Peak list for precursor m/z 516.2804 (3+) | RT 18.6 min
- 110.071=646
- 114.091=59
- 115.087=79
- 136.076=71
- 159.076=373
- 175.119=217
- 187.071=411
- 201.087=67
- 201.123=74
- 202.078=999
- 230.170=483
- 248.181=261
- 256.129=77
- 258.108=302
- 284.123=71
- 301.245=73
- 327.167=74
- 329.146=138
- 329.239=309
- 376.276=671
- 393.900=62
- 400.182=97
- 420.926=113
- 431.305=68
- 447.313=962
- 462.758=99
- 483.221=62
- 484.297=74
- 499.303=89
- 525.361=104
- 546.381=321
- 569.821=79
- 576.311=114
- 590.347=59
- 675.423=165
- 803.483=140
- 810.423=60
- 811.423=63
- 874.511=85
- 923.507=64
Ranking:
  DAAAATTAAGAEVAK[+229.1629], 0.99
PTMs: a TMT 6/10/11-plex tag on K15
Chemical formula: C62[13C]4H112N17[15N]O24
Calculated mass: 1545.8201 Da
Error: -0.5 ppm
Explained intensity: 50%
Bond coverage: 9 of 14
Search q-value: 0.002
Measured neutral mass: 1545.819 Da
Stretches of unproven order: D1-A2, T6-A9, G10-A11
Ion assignments: 159.076: a2, 187.071: b2, 201.087: int(AE), 230.170: tag ion, 258.108: b3, 329.146: b4, 376.276: y1, 400.182: b5, 447.313: y2, 483.221: b6-H2O, 546.381: y3, 675.423: y4, 803.483: y6

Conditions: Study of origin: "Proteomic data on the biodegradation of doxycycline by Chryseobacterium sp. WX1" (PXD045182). The sample was sourced from Chryseobacterium sp. P567. Recorded for this sample: strain: WX1; material: cells; time: 24 h; medium: doxycycline degradation medium. Enzyme: trypsin. Acquisition details: instrument Orbitrap Exploris 480, fragmentation HCD.